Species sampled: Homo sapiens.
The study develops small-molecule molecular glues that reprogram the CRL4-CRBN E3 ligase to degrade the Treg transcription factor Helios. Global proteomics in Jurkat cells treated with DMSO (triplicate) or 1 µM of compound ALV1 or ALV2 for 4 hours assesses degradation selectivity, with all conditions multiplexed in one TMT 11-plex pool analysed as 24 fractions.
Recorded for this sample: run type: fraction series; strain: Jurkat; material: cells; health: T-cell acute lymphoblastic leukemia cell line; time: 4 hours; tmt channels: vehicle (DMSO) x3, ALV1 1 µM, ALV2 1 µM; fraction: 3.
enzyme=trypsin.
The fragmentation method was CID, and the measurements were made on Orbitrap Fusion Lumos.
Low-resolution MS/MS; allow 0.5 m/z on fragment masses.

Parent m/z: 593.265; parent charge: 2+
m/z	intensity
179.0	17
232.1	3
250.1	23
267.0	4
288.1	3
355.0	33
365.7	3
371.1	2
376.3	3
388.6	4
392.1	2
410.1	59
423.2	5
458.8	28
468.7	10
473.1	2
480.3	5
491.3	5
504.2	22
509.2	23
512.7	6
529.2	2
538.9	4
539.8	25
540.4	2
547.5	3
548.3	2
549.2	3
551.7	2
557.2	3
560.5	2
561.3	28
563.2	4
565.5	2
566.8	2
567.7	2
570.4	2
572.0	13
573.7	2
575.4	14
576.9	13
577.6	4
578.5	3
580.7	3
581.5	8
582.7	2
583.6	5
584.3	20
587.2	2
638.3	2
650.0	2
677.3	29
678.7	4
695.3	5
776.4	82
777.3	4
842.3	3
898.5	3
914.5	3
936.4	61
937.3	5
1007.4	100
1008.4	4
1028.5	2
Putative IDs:
  (+229.16)-GGFGEVC(+57.02)AC(+57.02) [99%]
Modified residues: a TMT 6/10/11-plex tag on the N-terminus, carbamidomethylation on C7 and carbamidomethylation on C9 | Theoretical neutral mass: 1184.5157 Da | Share of listed intensity explained: 60% | Bonds covered: 7 of 8 | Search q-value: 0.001 | Measured neutral mass: 1184.515 Da | Specificity: one end was not made by the enzyme
Peak labels: [(179.0, "y_1"), (232.1, "y_2-H2O"), (250.1, "y_2"), (392.1, "y_3-H2O"), (410.1, "y_3"), (491.3, "b_3"), (509.2, "y_4"), (548.3, "b_4"), (584.3, "parent-H2O^2"), (677.3, "b_5"), (695.3, "y_6"), (776.4, "b_6"), (777.3, "b_6 isotope"), (842.3, "y_7"), (936.4, "b_7"), (937.3, "b_7 isotope"), (1007.4, "b_8"), (1008.4, "b_8 isotope")]